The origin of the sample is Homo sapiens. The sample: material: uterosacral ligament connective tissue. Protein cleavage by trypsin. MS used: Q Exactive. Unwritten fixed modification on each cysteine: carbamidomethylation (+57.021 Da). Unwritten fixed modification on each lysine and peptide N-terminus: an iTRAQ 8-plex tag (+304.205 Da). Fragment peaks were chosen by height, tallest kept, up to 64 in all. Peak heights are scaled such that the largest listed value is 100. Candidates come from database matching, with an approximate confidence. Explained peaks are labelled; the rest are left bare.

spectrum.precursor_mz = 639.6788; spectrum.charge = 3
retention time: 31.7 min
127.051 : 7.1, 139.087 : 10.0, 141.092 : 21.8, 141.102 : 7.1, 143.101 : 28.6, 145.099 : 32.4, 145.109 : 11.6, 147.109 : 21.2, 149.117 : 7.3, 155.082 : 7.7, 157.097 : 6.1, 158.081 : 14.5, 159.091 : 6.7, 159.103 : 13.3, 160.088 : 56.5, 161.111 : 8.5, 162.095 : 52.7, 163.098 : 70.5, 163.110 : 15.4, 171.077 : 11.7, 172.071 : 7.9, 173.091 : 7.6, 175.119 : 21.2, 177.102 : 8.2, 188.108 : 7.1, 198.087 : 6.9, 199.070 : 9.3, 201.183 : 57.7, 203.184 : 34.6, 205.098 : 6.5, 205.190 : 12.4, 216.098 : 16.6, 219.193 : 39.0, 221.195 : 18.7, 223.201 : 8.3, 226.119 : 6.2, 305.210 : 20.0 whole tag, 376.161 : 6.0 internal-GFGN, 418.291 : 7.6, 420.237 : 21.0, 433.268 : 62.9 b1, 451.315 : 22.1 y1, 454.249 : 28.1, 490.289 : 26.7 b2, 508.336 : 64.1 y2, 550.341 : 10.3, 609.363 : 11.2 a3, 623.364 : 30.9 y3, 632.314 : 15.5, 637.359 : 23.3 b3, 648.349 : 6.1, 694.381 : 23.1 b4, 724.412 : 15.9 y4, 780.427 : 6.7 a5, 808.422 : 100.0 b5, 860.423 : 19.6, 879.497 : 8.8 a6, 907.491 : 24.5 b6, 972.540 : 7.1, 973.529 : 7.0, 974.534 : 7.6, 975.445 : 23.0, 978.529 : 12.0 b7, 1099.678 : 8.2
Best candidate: QGFGNVATNTDGK, probability 99%
Modifications: only the fixed ones
Molecular formula: C68[13C]14H133N23[15N]2O27
Precursor error: -3.5 ppm
Matched intensity: 35%
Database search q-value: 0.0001
Taxon: Homo sapiens
Observed mass: 1916.015 Da
Stretches of unproven order: T8-N9